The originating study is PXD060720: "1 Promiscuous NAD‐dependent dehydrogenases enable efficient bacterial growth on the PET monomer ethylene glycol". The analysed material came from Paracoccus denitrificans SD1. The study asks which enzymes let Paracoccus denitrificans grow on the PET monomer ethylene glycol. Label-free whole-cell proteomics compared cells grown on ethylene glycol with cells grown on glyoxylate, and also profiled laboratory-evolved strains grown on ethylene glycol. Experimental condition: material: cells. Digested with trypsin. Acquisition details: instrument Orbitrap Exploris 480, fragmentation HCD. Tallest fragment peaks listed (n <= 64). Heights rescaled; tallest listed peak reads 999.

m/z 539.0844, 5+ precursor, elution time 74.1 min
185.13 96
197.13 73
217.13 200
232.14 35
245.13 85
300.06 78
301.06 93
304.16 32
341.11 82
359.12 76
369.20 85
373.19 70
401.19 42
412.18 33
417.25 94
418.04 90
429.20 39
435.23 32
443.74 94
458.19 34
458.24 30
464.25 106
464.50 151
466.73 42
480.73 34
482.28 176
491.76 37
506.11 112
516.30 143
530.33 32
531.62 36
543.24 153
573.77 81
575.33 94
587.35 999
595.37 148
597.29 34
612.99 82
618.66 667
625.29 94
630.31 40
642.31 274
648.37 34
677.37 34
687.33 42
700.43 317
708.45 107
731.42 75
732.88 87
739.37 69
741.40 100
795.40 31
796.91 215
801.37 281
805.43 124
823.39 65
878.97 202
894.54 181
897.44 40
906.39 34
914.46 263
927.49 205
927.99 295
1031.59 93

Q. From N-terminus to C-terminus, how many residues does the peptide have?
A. 23 residues.

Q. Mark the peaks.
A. 185.13 [b2+], 197.13 [int(VP)], 217.13 [int(PF-CO)], 232.14 [y2+], 245.13 [int(PF)], 341.11 [int(EDN-H2O)], 359.12 [int(EDN)], 369.20 [y3+], 373.19 [int(PFQ)], 429.20 [b4+], 458.19 [int(EDNV)], 482.28 [y4+], 516.30 [y8++], 543.24 [b5+], 595.37 [y5+], 618.66 [y15+++], 625.29 [b6-NH3+], 642.31 [b6+], 677.37 [y11++], 708.45 [y6+], 732.88 [y12-NH3++], 739.37 [b7+], 741.40 [y12++], 796.91 [y13-NH3++], 805.43 [y13++], 878.97 [y14++], 894.54 [y7+], 927.49 [y15++], 927.99 [y15++ 13C], 1031.59 [y8+]

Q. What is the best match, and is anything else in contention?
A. AIEDNVPVPFQQNAHHWLILHGR [almost certain]

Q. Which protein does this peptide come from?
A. Endonuclease III (nth, A1B613), residues 174 to 196.

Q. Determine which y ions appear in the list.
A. y2, y3, y4, y5, y6, y7, y8, y11, y12, y13, y14 and y15.

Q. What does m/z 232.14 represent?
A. m/z 232.14 is y2+: the last 2 residues (GR), charge 1+.

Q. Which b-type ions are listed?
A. b2, b4, b5, b6 and b7.